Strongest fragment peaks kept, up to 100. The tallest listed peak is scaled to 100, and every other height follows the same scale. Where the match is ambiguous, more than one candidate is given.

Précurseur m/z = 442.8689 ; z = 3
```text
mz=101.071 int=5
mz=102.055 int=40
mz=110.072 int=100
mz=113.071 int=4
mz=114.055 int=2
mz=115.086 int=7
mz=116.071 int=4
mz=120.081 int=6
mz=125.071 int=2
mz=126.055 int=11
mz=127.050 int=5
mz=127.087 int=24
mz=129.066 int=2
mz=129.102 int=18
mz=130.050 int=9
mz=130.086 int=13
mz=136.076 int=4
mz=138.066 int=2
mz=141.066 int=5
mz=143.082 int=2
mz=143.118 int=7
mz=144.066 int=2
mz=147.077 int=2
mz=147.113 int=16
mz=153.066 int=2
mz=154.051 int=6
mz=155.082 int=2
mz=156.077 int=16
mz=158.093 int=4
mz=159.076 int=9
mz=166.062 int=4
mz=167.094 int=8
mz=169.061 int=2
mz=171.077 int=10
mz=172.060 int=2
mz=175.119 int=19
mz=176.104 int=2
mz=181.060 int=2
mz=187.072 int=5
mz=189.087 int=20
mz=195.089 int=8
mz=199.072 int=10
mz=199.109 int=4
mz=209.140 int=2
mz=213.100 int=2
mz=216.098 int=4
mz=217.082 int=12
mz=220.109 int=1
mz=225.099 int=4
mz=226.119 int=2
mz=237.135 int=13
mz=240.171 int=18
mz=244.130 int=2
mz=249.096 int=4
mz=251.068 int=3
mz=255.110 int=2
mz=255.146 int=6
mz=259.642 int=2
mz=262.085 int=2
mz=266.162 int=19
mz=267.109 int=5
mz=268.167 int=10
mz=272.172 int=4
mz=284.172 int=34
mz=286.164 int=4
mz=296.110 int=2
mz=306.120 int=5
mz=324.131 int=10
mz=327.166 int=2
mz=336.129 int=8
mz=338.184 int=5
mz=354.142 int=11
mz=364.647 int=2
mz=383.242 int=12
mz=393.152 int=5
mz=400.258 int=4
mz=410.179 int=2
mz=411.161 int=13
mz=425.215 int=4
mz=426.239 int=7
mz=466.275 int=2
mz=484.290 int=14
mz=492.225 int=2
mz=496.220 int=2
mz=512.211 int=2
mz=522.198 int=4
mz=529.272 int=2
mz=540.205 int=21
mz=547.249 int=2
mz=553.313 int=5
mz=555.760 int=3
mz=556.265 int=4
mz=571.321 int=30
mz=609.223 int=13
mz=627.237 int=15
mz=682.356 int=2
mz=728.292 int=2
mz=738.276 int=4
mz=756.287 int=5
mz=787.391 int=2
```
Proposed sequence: SQ[Deamidated]HGESESTVHK
Estimated probability: 95%
Alternatives: none
Calculated monoisotopic mass: 1325.5848 Da | Mass error: +0.1 ppm | Intensity explained: 66% | Cleavages seen: 10 of 11 | Residues whose order the peaks leave open: S1-Q2
Annotation:
y1: 147.113
y2: 284.172
y3: 383.242
y4: 484.290
y5: 571.321
y5++: 286.164
y7: 787.391
y10++: 555.760
b2: 217.082
b3: 354.142
b4: 411.161
b5: 540.205
b6: 627.237
b7: 756.287
y1-H2O: 129.102
y1-NH3: 130.086
y2-H2O: 266.162
y4-H2O: 466.275
y5-H2O: 553.313
y6-H2O: 682.356
y10-NH3++: 547.249
b2-H2O: 199.072
b3-H2O: 336.129
b3-NH3++: 169.061
b4-H2O: 393.152
b5-H2O: 522.198
b6-H2O: 609.223
b7-H2O: 738.276
a2: 189.087
a5: 512.211
int(GE-CO): 159.076
int(HG-CO): 167.094
int(GE): 187.072
int(HG): 195.089
int(VH-CO): 209.140
int(VH): 237.135
int(Q[Deamidated]H): 267.109
int(Q[Deamidated]HG): 324.131
int(TVH): 338.184
int(STVH): 425.215
immonium E: 102.055
immonium H: 110.072
y10++ M+1: 556.265

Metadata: The sample was taken from Homo sapiens. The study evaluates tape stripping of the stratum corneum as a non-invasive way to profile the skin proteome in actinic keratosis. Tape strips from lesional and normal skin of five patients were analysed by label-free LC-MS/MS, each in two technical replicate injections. Recorded for this sample: material: skin stratum corneum (tape strip); clinical group: normal skin. Protein digestion was performed with trypsin. Instrument: Q Exactive (fragmentation by HCD).